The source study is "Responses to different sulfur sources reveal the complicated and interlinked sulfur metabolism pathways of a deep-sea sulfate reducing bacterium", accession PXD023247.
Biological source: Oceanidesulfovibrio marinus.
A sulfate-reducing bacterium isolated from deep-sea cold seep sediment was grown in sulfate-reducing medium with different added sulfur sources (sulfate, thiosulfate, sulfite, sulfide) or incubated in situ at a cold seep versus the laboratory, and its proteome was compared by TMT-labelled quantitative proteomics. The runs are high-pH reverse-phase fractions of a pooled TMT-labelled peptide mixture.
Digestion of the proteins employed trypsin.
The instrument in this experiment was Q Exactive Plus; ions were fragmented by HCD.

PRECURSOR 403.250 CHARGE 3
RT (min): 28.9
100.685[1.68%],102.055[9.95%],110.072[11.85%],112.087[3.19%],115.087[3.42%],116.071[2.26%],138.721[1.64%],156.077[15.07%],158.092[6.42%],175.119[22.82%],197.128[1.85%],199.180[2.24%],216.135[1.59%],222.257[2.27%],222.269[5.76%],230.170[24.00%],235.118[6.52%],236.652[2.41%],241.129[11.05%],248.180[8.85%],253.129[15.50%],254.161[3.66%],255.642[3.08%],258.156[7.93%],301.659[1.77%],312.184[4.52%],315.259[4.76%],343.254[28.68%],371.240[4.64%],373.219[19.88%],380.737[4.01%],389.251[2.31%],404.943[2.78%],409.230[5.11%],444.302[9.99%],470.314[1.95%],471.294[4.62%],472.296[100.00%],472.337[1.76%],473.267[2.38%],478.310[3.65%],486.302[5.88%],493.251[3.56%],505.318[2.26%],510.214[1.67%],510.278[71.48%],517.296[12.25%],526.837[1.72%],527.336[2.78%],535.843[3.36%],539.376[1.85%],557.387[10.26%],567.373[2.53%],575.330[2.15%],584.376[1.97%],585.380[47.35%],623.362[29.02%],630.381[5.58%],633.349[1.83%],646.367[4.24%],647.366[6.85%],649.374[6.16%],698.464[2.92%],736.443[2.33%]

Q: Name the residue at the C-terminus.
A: Histidine, symbol H.

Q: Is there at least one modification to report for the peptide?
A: Yes. To report: a TMT 6/10/11-plex tag on the N-terminus.

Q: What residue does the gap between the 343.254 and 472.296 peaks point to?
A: The match is glutamate (E): gap 129.042, residue mass 129.043.

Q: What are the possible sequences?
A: {"[TMT6plex]-IEIITRPH": 0.99}

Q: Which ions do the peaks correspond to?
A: 102.055 is imm(E), 110.072 is imm(H), 112.087 is imm(R-NH3), 156.077 is y1, 230.170 is intact tag, 235.118 is y2-H2O, 253.129 is y2, 254.161 is int. RP, 255.642 is y4++, 258.156 is int. TR, 312.184 is y5++, 315.259 is a1, 343.254 is b1, 371.240 is int. ITR, 409.230 is y3, 444.302 is a2, 472.296 is b2, 478.310 is b6++, 493.251 is y4-NH3, 510.278 is y4, 526.837 is b7++, 557.387 is a3, 567.373 is b3-H2O, 585.380 is b3, 623.362 is y5, 698.464 is b4, 736.443 is y6

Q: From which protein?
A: P-II family nitrogen regulator (DQK91_05085, A0A6P1ZKB1), residues 4 to 11.